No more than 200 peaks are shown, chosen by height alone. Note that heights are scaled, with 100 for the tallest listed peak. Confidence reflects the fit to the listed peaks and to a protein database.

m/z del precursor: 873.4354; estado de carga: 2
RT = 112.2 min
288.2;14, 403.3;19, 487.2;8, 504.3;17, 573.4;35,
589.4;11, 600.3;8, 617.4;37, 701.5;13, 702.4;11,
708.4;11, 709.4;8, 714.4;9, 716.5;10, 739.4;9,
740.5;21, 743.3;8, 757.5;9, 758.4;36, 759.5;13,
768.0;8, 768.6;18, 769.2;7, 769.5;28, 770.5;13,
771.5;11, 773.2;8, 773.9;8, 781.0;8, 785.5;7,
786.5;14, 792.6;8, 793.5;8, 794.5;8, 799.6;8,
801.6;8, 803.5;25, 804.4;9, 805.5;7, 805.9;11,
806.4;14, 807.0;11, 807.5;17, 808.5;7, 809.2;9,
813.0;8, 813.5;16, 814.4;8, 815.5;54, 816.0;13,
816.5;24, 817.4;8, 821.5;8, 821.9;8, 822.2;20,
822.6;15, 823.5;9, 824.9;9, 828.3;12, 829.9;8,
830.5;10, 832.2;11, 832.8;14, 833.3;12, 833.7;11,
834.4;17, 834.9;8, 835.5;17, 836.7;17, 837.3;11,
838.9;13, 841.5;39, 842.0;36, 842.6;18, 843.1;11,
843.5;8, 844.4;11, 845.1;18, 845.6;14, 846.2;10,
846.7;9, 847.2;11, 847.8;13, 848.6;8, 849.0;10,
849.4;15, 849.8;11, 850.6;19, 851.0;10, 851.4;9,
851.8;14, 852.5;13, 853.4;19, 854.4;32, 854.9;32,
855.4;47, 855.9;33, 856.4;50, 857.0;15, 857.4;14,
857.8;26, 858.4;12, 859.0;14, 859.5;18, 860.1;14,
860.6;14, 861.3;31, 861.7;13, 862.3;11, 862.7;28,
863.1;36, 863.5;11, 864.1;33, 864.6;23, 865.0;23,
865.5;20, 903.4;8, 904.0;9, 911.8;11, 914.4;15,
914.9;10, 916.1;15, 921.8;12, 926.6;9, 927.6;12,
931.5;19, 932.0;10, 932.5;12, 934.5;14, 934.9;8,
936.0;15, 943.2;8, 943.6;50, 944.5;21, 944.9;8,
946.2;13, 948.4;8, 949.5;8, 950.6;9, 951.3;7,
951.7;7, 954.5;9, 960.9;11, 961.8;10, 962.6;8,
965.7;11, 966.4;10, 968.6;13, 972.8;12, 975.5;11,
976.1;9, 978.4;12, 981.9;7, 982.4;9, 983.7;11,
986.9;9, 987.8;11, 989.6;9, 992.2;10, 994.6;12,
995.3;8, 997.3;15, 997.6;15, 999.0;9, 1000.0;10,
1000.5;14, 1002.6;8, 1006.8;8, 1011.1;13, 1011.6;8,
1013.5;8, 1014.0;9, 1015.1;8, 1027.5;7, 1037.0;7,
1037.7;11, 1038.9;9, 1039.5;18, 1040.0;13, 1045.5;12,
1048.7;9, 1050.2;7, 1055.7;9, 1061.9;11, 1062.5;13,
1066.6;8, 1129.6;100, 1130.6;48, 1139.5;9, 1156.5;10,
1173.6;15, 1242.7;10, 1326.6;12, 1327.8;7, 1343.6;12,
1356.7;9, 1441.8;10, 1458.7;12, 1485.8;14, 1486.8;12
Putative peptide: IM[Oxidation]ENIWQNQGLDLR
How sure: near certain
Could also be: none in contention
Mods: oxidation on M2 | Chemical formula: C75H120N22O24S | Calculated mass: 1744.8567 Da | Error: -0.2 ppm | Intensity explained: 23% | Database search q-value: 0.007 | Protein's organism: Mus musculus | Order not fixed by the main ion series: I1-M2, G10-L11, L13-R14
Fragment annotation: 288.2 is y2; 403.3 is y3; 487.2 is b4-NH3; 504.3 is b4; 573.4 is y5; 589.4 is a5; 600.3 is b5-NH3; 617.4 is b5; 701.5 is y6; 785.5 is b6-H2O; 786.5 is b6-NH3; 803.5 is b6; 804.4 is b6 isotope; 815.5 is y7; 864.6 is precursor-H2O++; 903.4 is a7; 931.5 is b7; 943.6 is y8; 944.5 is y8 isotope; 1027.5 is b8-H2O; 1045.5 is b8; 1129.6 is y9; 1130.6 is y9 isotope; 1173.6 is b9; 1242.7 is y10; 1343.6 is b11; 1356.7 is y11; 1441.8 is b12-NH3; 1458.7 is b12; 1485.8 is y12; 1486.8 is y12 isotope

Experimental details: Sample source (organism): Mus musculus. The study asks which proteins bind neuronal PI3K in response to astrocyte-secreted signals. Sample details: strain: Ht22; material: cells; extract: PI3K p85 immunoprecipitate; mixed channels: astrocyte conditioned media x3, cell-free media x3, blocking-peptide negative control. Digestion protease: trypsin. The peptide ions were fragmented by CID; the mass spectrometer was Orbitrap Fusion. Fragment m/z values are accurate only to about 0.5.